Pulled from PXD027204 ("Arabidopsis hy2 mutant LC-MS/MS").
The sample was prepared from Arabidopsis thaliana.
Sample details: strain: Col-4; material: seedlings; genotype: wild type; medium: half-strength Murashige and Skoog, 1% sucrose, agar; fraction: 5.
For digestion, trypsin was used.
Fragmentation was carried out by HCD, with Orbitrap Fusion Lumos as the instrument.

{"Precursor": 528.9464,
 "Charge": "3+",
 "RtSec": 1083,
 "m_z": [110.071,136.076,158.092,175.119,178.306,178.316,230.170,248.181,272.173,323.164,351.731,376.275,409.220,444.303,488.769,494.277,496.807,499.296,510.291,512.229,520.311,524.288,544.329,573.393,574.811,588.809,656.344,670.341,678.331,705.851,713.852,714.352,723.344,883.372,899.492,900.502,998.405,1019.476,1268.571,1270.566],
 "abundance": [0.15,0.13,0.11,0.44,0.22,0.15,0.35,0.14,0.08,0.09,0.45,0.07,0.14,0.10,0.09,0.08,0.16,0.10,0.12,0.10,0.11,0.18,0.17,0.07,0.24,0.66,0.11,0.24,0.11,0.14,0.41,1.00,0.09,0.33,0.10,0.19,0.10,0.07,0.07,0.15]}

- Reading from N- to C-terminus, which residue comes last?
  It is arginine (R).

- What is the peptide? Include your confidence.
    [TMT6plex]-K[TMT6plex]DC[Carbamidomethyl]GGAEYAR [almost certain]

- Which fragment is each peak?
  * 588.809 = b7^2
* 351.731 = b2^2
* 175.119 = y1
* 230.170 = tag ion
* 883.372 = y8
* 670.341 = b8^2
* 524.288 = b6^2
* 409.220 = y3
* 136.076 = immonium Y
* 158.092 = y1-17
* 998.405 = y9
* 723.344 = y7
* 488.769 = b5^2

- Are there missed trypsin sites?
  1 altogether: after K1.

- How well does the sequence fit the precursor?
  From the calculated m/z, 528.9450, an error of +2.6 ppm follows.